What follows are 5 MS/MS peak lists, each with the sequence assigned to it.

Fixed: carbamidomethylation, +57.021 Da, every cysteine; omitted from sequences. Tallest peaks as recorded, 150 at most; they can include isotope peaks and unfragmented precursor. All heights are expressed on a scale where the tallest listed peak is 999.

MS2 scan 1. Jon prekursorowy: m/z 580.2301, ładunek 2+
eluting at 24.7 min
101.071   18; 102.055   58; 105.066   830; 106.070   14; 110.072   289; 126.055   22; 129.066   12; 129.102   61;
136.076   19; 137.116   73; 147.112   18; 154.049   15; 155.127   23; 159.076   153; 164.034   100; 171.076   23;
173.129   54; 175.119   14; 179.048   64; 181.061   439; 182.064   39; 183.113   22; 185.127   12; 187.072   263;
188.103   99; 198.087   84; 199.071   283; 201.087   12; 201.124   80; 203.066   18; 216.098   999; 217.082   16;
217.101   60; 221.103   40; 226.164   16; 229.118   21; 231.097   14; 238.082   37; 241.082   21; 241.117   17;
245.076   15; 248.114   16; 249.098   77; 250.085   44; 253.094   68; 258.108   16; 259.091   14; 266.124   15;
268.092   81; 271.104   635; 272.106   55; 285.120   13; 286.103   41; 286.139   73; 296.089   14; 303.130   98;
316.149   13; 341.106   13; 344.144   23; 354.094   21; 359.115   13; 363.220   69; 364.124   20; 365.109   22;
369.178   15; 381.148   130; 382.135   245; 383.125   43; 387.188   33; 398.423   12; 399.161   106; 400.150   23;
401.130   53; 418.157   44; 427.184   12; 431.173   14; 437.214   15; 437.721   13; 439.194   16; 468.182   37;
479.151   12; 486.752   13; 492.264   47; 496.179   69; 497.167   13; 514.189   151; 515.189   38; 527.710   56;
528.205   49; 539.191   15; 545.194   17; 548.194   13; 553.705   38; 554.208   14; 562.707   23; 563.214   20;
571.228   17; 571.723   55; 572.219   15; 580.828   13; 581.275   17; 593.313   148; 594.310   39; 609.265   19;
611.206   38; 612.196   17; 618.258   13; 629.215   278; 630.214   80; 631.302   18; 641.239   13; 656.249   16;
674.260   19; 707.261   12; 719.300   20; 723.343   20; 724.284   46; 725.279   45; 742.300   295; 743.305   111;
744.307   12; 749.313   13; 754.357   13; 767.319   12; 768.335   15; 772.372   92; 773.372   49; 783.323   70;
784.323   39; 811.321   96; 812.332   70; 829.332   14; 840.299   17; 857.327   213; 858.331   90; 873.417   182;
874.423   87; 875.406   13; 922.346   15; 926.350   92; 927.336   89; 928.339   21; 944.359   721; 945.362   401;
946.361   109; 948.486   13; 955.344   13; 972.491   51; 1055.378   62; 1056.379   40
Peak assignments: 271.104: y(2), 399.161: y(3), 514.189: y(4), 629.215: y(5), 742.300: y(6), 857.327: y(7), 944.359: y(8), 216.098: b(2), 303.130: b(3), 418.157: b(4), 253.094: y(2)-H2O, 381.148: y(3)-H2O, 382.135: y(3)-NH3, 496.179: y(4)-H2O, 497.167: y(4)-NH3, 611.206: y(5)-H2O, 612.196: y(5)-NH3, 724.284: y(6)-H2O, 725.279: y(6)-NH3, 840.299: y(7)-NH3, 926.350: y(8)-H2O, 927.336: y(8)-NH3, 527.710: y(9)-H2O++, 528.205: y(9)-NH3++, 198.087: b(2)-H2O, 199.071: b(2)-NH3, 285.120: b(3)-H2O, 286.103: b(3)-NH3, 400.150: b(4)-H2O, 401.130: b(4)-NH3, 188.103: a(2), 571.228: precursor-H2O++, 201.124: int DL-CO, 203.066: int SD, 229.118: int DL, 266.124: int QH, 316.149: int SDL, 344.144: int DLD, 101.071: imm. Q, 110.072: imm. H, 217.101: b(2) isotope, 272.106: y(2) isotope, 515.189: y(4) isotope, 630.214: y(5) isotope, 743.305: y(6) isotope, 744.307: y(6) 2nd isotope, 858.331: y(7) isotope, 928.339: y(8)-NH3 isotope, 945.362: y(8) isotope, 946.361: y(8) 2nd isotope
Call: SQSDLDDQHD
Assignment confidence: 0.99
Competing matches: none
Bond coverage: 7 of 9

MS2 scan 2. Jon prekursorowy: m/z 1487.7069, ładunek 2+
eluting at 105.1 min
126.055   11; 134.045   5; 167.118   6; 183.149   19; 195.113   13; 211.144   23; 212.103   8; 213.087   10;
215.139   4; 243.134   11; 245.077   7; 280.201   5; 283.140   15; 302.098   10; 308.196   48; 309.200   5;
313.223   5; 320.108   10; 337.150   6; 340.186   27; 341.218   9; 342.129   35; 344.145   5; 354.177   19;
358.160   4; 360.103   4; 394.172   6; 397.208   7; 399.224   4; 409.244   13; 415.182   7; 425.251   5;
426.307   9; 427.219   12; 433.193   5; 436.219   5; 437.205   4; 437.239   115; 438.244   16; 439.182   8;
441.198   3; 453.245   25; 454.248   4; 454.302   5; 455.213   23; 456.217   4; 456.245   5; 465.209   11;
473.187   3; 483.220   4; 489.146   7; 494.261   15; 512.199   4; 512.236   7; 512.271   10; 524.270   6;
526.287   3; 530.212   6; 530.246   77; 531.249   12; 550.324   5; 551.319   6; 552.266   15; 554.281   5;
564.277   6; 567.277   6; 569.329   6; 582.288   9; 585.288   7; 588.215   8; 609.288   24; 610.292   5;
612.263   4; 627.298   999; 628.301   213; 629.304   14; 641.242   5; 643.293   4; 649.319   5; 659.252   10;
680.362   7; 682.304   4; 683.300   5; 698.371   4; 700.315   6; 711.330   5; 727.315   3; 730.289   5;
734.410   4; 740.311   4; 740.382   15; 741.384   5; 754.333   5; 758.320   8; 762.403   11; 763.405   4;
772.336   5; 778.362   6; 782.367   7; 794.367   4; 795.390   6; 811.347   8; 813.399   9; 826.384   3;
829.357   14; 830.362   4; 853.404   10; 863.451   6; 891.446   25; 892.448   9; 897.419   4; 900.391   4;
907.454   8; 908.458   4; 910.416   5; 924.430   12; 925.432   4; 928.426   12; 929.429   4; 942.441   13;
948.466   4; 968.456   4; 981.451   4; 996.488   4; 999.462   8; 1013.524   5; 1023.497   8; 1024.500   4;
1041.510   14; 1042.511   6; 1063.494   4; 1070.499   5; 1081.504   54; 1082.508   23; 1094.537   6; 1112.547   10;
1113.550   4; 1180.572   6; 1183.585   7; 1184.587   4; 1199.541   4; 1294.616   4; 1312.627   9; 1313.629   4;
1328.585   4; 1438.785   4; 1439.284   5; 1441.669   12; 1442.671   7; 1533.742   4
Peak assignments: 134.045: y(1), 320.108: y(3), 433.193: y(4), 530.246: y(5), 627.298: y(6), 740.382: y(7), 1081.504: y(10), 1180.572: y(11), 1533.742: y(15), 341.218: b(4), 454.302: b(5), 569.329: b(6), 698.371: b(7), 813.399: b(8), 942.441: b(9), 1041.510: b(10), 1112.547: b(11), 1183.585: b(12), 1312.627: b(13), 1441.669: b(14), 302.098: y(3)-H2O, 415.182: y(4)-H2O, 512.236: y(5)-H2O, 609.288: y(6)-H2O, 1063.494: y(10)-H2O, 551.319: b(6)-H2O, 680.362: b(7)-H2O, 795.390: b(8)-H2O, 924.430: b(9)-H2O, 1023.497: b(10)-H2O, 1094.537: b(11)-H2O, 1294.616: b(13)-H2O, 313.223: a(4), 426.307: a(5), 167.118: int PP-CO, 183.149: int IP-CO, 195.113: int PP, 211.144: int IP, 212.103: int PN, 213.087: int PD, 215.139: int EI-CO, 243.134: int EI, 245.077: int DE, 283.140: int PNA, 308.196: int IPP, 340.186: int EIP, 342.129: int PDE, 344.145: int DEV, 354.177: int PNAA, 358.160: int IDE, 360.103: int DED, 397.208: int PLEG, 399.224: int LGID, 437.239: int EIPP, 441.198: int VPDE, 453.245: int PNAAV, 455.213: int PDEI, 473.187: int IDED, 489.146: int DEDE, 494.261: int PPLEG, 552.266: int PDEIP, 649.319: int PDEIPP, 309.200: int IPP isotope, 438.244: int EIPP isotope, 454.248: int PNAAV isotope, 456.217: int PDEI isotope, 531.249: y(5) isotope, 610.292: y(6)-H2O isotope, 628.301: y(6) isotope, 629.304: y(6) 2nd isotope, 741.384: y(7) isotope, 925.432: b(9)-H2O isotope, 1024.500: b(10)-H2O isotope, 1042.511: b(10) isotope, 1082.508: y(10) isotope, 1113.550: b(11) isotope, 1184.587: b(12) isotope, 1313.629: b(13) isotope, 1442.671: b(14) isotope
Call: LGLGIDEDEVAAEEPNAAVPDEIPPLEGD
Assignment confidence: 0.90
Competing matches: none
Bond coverage: 19 of 28

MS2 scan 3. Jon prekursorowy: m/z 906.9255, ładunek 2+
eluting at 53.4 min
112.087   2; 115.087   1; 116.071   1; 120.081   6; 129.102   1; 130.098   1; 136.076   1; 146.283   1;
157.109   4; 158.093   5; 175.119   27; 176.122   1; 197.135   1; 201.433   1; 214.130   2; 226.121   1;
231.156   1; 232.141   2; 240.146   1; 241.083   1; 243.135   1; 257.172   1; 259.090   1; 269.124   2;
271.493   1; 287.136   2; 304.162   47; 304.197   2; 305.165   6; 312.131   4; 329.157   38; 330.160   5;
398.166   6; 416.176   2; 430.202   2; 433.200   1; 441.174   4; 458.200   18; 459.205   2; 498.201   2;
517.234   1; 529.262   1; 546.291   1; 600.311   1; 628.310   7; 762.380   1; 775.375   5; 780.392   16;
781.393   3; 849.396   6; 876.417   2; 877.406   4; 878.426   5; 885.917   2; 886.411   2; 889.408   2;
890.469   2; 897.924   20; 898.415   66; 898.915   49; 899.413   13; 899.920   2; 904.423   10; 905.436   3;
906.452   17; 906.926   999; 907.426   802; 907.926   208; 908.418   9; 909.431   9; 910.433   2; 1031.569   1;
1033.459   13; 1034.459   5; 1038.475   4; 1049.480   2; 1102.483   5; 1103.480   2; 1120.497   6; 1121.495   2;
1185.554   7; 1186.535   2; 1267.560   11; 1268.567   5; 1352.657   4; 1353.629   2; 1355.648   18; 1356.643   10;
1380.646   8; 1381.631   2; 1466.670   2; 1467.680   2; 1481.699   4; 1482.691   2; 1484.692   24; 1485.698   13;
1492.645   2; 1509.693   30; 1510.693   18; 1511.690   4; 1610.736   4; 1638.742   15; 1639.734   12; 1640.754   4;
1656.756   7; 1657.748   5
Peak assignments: 175.119: y(1), 304.162: y(2), 433.200: y(3), 546.291: y(4), 780.392: y(6), 909.431: y(7), 1038.475: y(8), 1185.554: y(9), 1355.648: y(11), 1484.692: y(12), 1656.756: y(14), 214.130: b(2), 329.157: b(3), 458.200: b(4), 628.310: b(6), 775.375: b(7), 904.423: b(8), 1033.459: b(9), 517.234: b(9)++, 1120.497: b(10), 1267.560: b(11), 1380.646: b(12), 1509.693: b(13), 1638.742: b(14), 157.109: y(1)-H2O, 158.093: y(1)-NH3, 287.136: y(2)-NH3, 416.176: y(3)-NH3, 529.262: y(4)-NH3, 762.380: y(6)-H2O, 1466.670: y(12)-H2O, 1467.680: y(12)-NH3, 312.131: b(3)-NH3, 441.174: b(4)-NH3, 498.201: b(5)-NH3, 1102.483: b(10)-H2O, 600.311: a(6), 876.417: a(8), 1352.657: a(12), 1481.699: a(13), 1610.736: a(14), 897.924: precursor-H2O++, 898.415: precursor-NH3++, 906.926: precursor++, 243.135: int IE, 112.087: imm. R-NH3, 120.081: imm. F, 176.122: y(1) isotope, 305.165: y(2) isotope, 330.160: b(3) isotope, 459.205: b(4) isotope, 781.393: y(6) isotope, 898.915: precursor-NH3++ isotope, 899.413: precursor-NH3++ 2nd isotope, 899.920: precursor-NH3++ 3rd isotope, 907.426: precursor++ isotope, 907.926: precursor++ 2nd isotope, 910.433: y(7) isotope, 1034.459: b(9) isotope, 1103.480: b(10)-H2O isotope, 1121.495: b(10) isotope, 1268.567: b(11) isotope, 1356.643: y(11) isotope, 1482.691: a(13) isotope, 1485.698: y(12) isotope, 1510.693: b(13) isotope, 1511.690: b(13) 2nd isotope, 1639.734: b(14) isotope, 1657.748: y(14) isotope
Call: RGDEGIFEESFIEER
Assignment confidence: 0.99
Competing matches: none
Bond coverage: 13 of 14

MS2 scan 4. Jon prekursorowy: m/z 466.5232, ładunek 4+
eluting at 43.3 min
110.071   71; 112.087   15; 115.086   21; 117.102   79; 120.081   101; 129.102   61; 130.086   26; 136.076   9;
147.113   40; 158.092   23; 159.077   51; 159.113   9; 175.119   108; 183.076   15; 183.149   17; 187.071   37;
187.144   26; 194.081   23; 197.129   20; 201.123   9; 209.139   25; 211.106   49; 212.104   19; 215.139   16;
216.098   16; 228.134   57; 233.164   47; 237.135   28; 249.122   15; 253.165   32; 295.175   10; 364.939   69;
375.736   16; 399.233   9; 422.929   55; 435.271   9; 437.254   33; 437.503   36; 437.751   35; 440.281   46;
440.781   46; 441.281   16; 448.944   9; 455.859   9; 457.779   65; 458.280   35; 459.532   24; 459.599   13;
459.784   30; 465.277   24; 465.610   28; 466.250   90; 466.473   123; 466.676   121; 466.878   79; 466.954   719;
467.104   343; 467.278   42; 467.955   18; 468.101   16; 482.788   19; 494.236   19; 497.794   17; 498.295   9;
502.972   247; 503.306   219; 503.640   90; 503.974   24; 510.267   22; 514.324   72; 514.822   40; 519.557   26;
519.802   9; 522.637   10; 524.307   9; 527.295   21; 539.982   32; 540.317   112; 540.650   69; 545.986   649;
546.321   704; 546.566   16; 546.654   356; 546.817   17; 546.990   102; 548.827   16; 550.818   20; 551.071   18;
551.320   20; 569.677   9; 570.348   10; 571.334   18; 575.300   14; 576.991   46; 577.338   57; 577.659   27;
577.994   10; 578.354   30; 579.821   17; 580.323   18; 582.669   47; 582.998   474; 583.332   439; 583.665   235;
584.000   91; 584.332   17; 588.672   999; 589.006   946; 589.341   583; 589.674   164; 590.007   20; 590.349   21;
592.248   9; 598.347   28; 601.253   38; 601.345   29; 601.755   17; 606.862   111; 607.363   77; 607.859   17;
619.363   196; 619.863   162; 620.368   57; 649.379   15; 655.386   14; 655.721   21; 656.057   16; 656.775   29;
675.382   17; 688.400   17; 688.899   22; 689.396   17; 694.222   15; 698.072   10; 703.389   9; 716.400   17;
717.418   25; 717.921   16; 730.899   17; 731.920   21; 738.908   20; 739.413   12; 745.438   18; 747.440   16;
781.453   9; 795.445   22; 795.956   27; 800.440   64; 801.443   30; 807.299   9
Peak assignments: 175.119: y(1), 435.271: y(3), 295.175: y(5)++, 703.389: y(6), 800.440: y(7), 619.363: y(11)++, 502.972: y(13)+++, 545.986: y(14)+++, 588.672: y(15)+++, 228.134: b(2), 158.092: y(1)-NH3, 688.899: y(12)-NH3++, 745.438: y(13)-NH3++, 211.106: b(2)-NH3, 212.104: int PN, 399.233: int ELR, 527.295: int QELR, 649.379: int PIARPN, 112.087: imm. R-NH3, 120.081: imm. F, 503.306: y(13)+++ isotope, 503.640: y(13)+++ 2nd isotope, 503.974: y(13)+++ 3rd isotope, 546.321: y(14)+++ isotope, 546.654: y(14)+++ 2nd isotope, 546.990: y(14)+++ 3rd isotope, 589.006: y(15)+++ isotope, 589.341: y(15)+++ 2nd isotope, 589.674: y(15)+++ 3rd isotope, 619.863: y(11)++ isotope, 620.368: y(11)++ 2nd isotope, 689.396: y(12)-NH3++ isotope, 801.443: y(7) isotope
Call: VQELRPIARPNPGFLR
Assignment confidence: 0.90
Competing matches: none
Bond coverage: 9 of 15

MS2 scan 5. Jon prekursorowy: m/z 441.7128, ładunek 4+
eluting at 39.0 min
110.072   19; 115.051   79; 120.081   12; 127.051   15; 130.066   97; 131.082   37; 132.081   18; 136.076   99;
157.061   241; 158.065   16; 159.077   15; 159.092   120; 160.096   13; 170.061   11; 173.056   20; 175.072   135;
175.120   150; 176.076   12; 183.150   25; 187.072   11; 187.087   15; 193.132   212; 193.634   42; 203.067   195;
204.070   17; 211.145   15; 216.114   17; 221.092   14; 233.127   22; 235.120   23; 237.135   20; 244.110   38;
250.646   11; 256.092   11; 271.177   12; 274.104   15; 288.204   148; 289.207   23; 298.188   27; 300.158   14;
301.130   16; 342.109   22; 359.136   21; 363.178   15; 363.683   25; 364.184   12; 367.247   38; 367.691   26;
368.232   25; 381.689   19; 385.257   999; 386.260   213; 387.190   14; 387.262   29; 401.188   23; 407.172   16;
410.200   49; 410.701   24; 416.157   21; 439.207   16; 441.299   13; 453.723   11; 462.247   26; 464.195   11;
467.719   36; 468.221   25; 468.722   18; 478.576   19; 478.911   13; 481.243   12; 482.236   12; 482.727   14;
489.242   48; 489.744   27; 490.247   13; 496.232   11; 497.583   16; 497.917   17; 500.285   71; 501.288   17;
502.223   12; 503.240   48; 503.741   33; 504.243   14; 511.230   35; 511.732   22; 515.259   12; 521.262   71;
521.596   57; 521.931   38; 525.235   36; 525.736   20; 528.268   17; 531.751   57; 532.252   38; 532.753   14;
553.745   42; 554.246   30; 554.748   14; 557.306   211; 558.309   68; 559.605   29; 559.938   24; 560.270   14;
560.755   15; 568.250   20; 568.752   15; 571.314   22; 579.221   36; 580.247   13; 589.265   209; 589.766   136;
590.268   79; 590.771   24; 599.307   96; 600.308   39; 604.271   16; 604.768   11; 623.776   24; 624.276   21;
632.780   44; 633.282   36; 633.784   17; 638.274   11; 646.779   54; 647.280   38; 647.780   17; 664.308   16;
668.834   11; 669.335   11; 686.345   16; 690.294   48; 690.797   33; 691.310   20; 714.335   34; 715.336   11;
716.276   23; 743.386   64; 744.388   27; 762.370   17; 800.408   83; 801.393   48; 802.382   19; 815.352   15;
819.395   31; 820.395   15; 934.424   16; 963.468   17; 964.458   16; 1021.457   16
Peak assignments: 175.120: y(1), 288.204: y(2), 385.257: y(3), 193.132: y(3)++, 500.285: y(4), 250.646: y(4)++, 557.306: y(5), 743.386: y(6), 800.408: y(7), 963.468: y(8), 482.236: y(8)++, 668.834: y(11)++, 478.576: y(12)+++, 497.583: y(13)+++, 521.262: y(14)+++, 559.605: y(15)+++, 203.067: b(2), 274.104: b(3), 664.308: b(7), 401.188: b(8)++, 1021.457: b(10), 511.230: b(10)++, 604.271: b(11)++, 632.780: b(12)++, 690.294: b(13)++, 271.177: y(2)-NH3, 367.247: y(3)-H2O, 368.232: y(3)-NH3, 363.683: y(6)-NH3++, 256.092: b(3)-H2O, 502.223: b(10)-H2O++, 623.776: b(12)-H2O++, 175.072: a(2), 159.077: int DA-CO, 173.056: int GD, 183.150: int PI-CO, 187.072: int DA, 211.145: int PI, 216.114: int GW-CO, 221.092: int YG, 235.120: int PH, 237.135: int HV, 244.110: int GW, 301.130: int HY, 359.136: int WGD, 363.178: int AGPH, 407.172: int YGW, 416.157: int GWGD, 464.195: int YGWG, 110.072: imm. H, 136.076: imm. Y, 159.092: imm. W, 160.096: imm. W isotope, 176.076: a(2) isotope, 193.634: y(3)++ isotope, 204.070: b(2) isotope, 289.207: y(2) isotope, 364.184: y(6)-NH3++ isotope, 386.260: y(3) isotope, 387.262: y(3) 2nd isotope, 478.911: y(12)+++ isotope, 497.917: y(13)+++ isotope, 501.288: y(4) isotope, 511.732: b(10)++ isotope, 521.596: y(14)+++ isotope, 521.931: y(14)+++ 2nd isotope, 558.309: y(5) isotope, 559.938: y(15)+++ isotope, 560.270: y(15)+++ 2nd isotope, 604.768: b(11)++ isotope, 624.276: b(12)-H2O++ isotope, 633.282: b(12)++ isotope, 633.784: b(12)++ 2nd isotope, 669.335: y(11)++ isotope, 690.797: b(13)++ isotope, 744.388: y(6) isotope
Call: SDAGPHVHYGWGDPIR
Assignment confidence: 0.99
Competing matches: none
Bond coverage: 14 of 15

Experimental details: Sample from Homo sapiens. Which fragmentation method? HCD.